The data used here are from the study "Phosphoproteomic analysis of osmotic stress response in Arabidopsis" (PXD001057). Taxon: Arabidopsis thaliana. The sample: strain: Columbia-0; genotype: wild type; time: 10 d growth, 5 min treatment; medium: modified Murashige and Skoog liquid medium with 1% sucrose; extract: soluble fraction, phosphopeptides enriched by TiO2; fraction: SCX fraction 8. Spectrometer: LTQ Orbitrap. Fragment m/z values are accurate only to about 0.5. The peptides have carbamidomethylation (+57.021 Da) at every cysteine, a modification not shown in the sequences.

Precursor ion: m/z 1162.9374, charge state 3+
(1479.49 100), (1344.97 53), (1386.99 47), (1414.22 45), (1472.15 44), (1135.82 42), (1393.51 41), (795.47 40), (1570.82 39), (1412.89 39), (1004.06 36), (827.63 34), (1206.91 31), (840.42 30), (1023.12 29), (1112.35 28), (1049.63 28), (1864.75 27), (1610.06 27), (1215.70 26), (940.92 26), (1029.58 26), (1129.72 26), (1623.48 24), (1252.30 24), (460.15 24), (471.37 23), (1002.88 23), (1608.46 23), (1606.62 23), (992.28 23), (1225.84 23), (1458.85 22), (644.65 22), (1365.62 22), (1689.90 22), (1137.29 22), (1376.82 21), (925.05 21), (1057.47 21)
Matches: unidentified
Neutral mass: 3485.790 Da